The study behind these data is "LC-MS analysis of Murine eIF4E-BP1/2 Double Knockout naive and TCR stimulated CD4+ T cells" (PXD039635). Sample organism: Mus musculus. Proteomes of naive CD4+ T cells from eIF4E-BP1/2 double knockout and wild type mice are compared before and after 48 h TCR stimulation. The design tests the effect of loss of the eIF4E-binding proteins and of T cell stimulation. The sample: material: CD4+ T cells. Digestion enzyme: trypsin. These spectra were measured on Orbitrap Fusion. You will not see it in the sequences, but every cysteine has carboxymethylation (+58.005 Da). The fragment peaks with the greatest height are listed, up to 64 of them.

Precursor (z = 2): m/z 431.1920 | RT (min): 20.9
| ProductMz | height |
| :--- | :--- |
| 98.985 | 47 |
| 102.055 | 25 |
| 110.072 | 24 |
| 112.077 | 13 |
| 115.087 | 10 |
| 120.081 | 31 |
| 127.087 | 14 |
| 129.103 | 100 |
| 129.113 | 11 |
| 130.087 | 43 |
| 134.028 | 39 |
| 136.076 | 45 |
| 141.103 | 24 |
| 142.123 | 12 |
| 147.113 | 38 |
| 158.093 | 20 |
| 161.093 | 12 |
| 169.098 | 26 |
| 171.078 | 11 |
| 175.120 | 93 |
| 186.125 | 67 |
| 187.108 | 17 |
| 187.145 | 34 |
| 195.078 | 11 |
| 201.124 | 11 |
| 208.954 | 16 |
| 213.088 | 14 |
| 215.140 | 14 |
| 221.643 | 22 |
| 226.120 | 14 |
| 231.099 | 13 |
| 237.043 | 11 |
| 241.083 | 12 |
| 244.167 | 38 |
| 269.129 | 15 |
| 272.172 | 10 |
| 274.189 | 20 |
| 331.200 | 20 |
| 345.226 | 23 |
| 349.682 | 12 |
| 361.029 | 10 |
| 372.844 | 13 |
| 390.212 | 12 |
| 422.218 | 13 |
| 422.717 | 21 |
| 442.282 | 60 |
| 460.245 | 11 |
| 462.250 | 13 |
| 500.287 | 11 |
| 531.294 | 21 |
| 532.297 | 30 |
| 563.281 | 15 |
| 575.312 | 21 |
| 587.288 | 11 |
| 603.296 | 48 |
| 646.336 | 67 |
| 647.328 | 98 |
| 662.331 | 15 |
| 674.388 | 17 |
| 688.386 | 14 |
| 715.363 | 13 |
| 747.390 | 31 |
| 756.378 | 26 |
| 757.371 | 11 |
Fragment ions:
a1+: 102.055
immonium R: 129.113
y1-NH3+: 158.093
y1+: 175.120
y4++: 221.643
a2+: 231.099
b2-H2O+: 241.083
y2+: 274.189
y3+: 345.226
y4+: 442.282
y5+: 603.296
Assignment: EECPAVR - 0.98
PTMs: only the fixed ones
Formula: C34H56N10O14S
Matched intensity: 21%
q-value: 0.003
Protein: Protein disulfide-isomerase (P4hb, P09103)
Taxon: Mus musculus
Neutral mass: 860.369 Da